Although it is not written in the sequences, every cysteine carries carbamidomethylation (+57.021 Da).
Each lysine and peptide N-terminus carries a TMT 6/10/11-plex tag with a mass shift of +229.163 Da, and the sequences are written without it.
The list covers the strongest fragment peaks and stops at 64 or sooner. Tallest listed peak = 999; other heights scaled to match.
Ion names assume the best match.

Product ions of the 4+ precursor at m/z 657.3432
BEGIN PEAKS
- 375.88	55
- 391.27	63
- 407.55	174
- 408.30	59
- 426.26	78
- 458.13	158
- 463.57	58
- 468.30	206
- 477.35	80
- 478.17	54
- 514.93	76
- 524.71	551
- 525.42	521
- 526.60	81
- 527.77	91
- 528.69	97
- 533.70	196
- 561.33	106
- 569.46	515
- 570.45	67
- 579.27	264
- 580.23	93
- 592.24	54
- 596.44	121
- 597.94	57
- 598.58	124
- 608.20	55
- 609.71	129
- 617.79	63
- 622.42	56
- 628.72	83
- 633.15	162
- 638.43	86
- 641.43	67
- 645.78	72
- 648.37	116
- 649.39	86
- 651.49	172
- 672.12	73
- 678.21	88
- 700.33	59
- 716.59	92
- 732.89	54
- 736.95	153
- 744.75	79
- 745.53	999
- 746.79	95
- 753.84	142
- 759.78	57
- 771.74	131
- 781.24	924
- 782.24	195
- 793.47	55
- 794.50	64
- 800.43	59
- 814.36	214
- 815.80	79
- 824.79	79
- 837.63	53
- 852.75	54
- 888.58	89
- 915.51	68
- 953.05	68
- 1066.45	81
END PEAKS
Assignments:
477.35  y6^2 or b7^2
569.46  b9^2
596.44  y5
597.94  b10^2
633.15  precursor-H3PO4^4
641.43  b11^2
745.53  y11^2
781.24  y12^2 or b5
1066.45  b8
Leading candidate: TGMYVATLAGSQS(ph)PKPLMVH (strong, 90%) / TGMYVATLAGS(ph)QSPKPLMVH (very weak, 5%)
Modifications: phosphorylation on S13
Calculated mass: 2625.3466 Da
Precursor mass error: -1.1 ppm
Share of listed intensity explained: 33%
Bond coverage: 5 of 19
Source protein: Sodium-dependent proline transporter (Slc6a7, Q6PGE7)
Taxon: Mus musculus
Termini: one end was not made by the enzyme
Residues the ladder does not order: T1-L8, Q12-K15, P16-H20

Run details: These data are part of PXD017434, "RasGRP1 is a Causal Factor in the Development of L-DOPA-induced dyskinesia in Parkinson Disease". The sample comes from Mus musculus. Conditions of this sample: material: striatum; treatment: L-DOPA; extract: phosphopeptide enrichment (Fe-NTA). The proteins had been digested by trypsin. Spectra from Orbitrap Fusion, fragmentation method CID. The fragment scans are low resolution (about ±0.5 m/z).